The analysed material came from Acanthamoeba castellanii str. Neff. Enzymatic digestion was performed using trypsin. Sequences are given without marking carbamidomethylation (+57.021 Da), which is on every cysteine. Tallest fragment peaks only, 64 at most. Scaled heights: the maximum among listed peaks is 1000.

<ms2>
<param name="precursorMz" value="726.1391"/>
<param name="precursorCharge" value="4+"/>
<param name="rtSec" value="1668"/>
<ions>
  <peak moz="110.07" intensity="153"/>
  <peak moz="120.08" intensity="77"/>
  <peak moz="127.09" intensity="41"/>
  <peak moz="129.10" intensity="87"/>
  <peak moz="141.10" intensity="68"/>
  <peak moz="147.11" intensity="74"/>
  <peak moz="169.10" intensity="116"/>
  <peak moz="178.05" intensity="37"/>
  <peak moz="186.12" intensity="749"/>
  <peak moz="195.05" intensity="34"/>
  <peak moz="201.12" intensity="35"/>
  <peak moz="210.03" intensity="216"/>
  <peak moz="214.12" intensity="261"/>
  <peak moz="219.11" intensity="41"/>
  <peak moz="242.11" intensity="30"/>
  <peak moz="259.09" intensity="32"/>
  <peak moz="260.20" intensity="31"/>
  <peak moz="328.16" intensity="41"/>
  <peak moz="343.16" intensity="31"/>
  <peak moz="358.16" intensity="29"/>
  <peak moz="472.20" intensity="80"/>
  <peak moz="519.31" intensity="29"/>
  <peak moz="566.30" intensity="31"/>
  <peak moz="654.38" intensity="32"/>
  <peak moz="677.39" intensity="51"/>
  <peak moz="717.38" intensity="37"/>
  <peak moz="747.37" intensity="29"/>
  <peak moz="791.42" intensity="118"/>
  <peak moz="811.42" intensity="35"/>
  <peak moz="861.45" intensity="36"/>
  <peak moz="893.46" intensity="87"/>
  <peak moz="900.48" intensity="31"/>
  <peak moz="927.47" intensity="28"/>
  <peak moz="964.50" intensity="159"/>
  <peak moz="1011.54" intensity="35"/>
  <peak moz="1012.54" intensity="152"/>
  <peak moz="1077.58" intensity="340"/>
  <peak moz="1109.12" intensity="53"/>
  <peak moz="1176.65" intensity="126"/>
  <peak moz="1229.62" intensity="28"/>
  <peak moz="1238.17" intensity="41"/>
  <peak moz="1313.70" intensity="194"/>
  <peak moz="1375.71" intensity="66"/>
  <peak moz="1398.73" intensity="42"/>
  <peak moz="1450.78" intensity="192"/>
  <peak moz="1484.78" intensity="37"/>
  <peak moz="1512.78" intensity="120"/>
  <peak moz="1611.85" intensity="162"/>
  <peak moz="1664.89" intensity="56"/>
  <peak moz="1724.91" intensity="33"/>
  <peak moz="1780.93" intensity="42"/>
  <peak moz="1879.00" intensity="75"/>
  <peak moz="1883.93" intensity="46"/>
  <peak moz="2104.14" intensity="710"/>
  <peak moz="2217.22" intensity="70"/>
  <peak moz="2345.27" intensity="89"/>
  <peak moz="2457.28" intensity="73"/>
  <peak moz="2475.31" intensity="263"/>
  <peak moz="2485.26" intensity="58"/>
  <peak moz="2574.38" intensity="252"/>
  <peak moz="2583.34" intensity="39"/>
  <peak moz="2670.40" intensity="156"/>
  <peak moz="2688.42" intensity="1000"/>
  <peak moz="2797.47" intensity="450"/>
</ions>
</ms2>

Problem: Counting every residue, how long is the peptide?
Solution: It has 27 residues.

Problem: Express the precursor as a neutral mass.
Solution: 2900.527 Da, i.e. (m/z − 1.00728) × 4.

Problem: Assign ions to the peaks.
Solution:
110.07  imm(H)
129.10  y1-H2O+
147.11  y1+
186.12  a2+
214.12  b2+
259.09  EE internal
260.20  y2+
328.16  b3+
343.16  NVE internal
358.16  VEE internal
472.20  NVEE internal
519.31  y5+
654.38  PKVDTI internal
677.39  y7+
717.38  b13-H2O++
893.46  y9+
964.50  y10+
1077.58  y11+
1109.12  y21++
1176.65  y12+
1238.17  y23++
1313.70  y13+
1450.78  y14+
1664.89  y16+
1879.00  y18+
2104.14  y20+
2217.22  y21+
2457.28  y23-H2O+
2475.31  y23+
2574.38  y24+
2670.40  y25-H2O+
2688.42  y25+

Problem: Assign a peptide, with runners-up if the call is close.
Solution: {"NVNVEELPKVDTIHHVLATDSASTALK": "99%"}

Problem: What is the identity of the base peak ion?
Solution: At m/z 2688.42: y25+, corresponding to the last 25 residues (NVEELPKVDTIHHVLATDSASTALK), charge 1+.

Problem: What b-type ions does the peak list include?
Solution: b2 and b3.

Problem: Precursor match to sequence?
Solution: theoretical_mz=726.1384; error=+1.0 ppm.

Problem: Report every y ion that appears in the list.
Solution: y1, y2, y5, y7, y9, y10, y11, y12, y13, y14, y16, y18, y20, y21, y23, y24 and y25.